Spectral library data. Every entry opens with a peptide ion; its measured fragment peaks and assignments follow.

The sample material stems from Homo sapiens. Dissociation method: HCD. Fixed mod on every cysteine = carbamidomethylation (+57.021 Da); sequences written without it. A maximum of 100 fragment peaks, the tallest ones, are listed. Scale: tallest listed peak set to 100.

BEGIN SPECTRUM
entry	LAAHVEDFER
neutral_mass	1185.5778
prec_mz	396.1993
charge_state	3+
mass/charge|I|Ion
110.072|45|imm. H
115.087|3|int AA-CO
120.081|7|imm. F
129.052|2|
129.102|1|
136.087|1|
138.066|3|
143.081|2|int AA
143.118|1|
147.113|1|
157.134|19|a2
158.092|3|y1-NH3
164.117|1|
166.061|4|
173.129|2|
175.105|1|
175.119|21|y1
181.108|7|int AH-CO
185.128|6|b2
192.077|9|
201.123|1|
209.103|31|int AH
209.139|16|int HV-CO
229.154|3|
236.151|3|
237.134|16|int HV
245.103|1|
250.987|1|
262.130|11|
266.113|3|
269.124|1|
280.140|49|int AAH
287.134|1|y2-NH3
304.161|5|y2
308.138|1|
308.171|8|int AHV
348.166|1|int HVE-H2O
351.207|6|
365.230|4|a4
366.176|1|int HVE
378.239|3|
379.208|10|int AAHV
393.225|5|b4
437.213|2|int AHVE
451.167|1|
451.230|33|y3
457.212|4|y7-H2O(2+)
466.217|94|y7(2+)
481.203|4|int HVED
484.217|3|
501.735|26|y8(2+)
506.726|1|
507.231|2|
508.253|4|
519.735|9|
528.250|3|y9-H2O(2+)
537.254|55|y9(2+)
549.234|1|y4-NH3
552.242|1|
566.257|22|y4
623.279|5|
677.287|6|y5-H2O
695.299|77|y5
705.275|1|
736.362|1|b7
757.319|1|
759.330|1|
770.343|1|
794.368|100|y6
804.350|1|
899.394|1|
931.431|9|y7
END SPECTRUM
Confidence: 99%

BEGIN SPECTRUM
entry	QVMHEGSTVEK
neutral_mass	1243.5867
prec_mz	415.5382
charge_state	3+
mass/charge|I|Ion
102.055|36|imm. E
104.053|10|imm. M
108.855|10|
110.072|73|imm. H
129.102|100|y1-H2O
130.087|42|y1-NH3
147.113|49|y1
176.948|8|
183.077|21|
183.099|12|
183.113|96|
192.423|11|
200.102|28|
210.123|11|b2-H2O
225.616|9|
240.135|15|
258.145|57|y2-H2O
267.107|13|int HE
269.103|10|
276.154|37|y2
279.655|9|
341.330|10|
375.224|13|y3
404.789|10|
409.868|13|precursor-NH3(3+)
443.720|14|y8(2+)
479.210|12|b4-NH3
509.236|10|y9(2+)
509.742|12|y9(2+) 13C
532.307|10|
563.776|11|
608.250|17|b5-NH3
620.325|37|y6
631.378|16|
749.377|11|y7
989.828|11|
END SPECTRUM
Confidence: 99%

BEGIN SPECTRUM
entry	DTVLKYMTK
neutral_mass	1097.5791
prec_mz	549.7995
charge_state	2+
mass/charge|I|Ion
110.072|30|
120.075|5|
120.082|40|
126.056|5|
129.103|83|y1-H2O
130.087|40|y1-NH3
132.082|4|
136.076|49|imm. Y
143.082|4|
143.119|7|
144.066|30|
147.113|51|y1
153.066|4|
158.093|4|
159.093|7|
171.077|5|
173.129|33|int TV-CO
175.120|19|
177.103|5|
183.114|22|int TV-H2O
185.130|4|
185.165|9|int VL-CO
187.108|4|
189.087|54|a2
192.748|4|
197.131|4|
199.072|28|b2-H2O
199.181|21|
201.125|43|int TV
211.109|5|
213.161|6|int VL
217.083|50|b2
227.176|8|
228.136|5|
229.119|8|
230.151|9|y2-H2O
231.115|4|
242.187|8|int LK
244.167|8|
248.161|27|y2
249.123|5|
256.004|8|
270.146|8|
277.120|6|
279.020|8|
284.010|5|
288.204|4|
298.141|72|b3-H2O
306.161|54|
316.152|47|b3
330.954|7|
346.932|14|
379.204|28|y3
392.228|6|y6(2+)
400.255|6|
402.127|6|
421.189|6|
423.204|5|
430.935|8|
438.236|7|
441.761|26|y7(2+)
448.947|7|
451.198|6|
479.969|9|
480.258|20|
485.262|5|
490.954|9|
492.286|29|y8(2+)
494.250|9|
510.242|5|
524.259|8|y4-H2O
526.297|18|
534.529|5|
540.793|19|precursor-H2O(2+)
542.267|51|y4
552.229|25|
557.330|5|b5
561.280|7|
593.346|10|
624.339|7|
637.352|8|
652.356|8|y5-H2O
659.328|7|
660.345|6|
665.316|8|
670.363|64|y5
674.363|6|
708.382|7|
720.396|8|b6
761.394|27|
765.428|8|
773.382|17|
783.446|100|y6
787.422|6|
824.436|7|
851.447|8|
871.443|21|
874.481|28|
882.514|43|y7
890.440|10|
END SPECTRUM
Confidence: 99%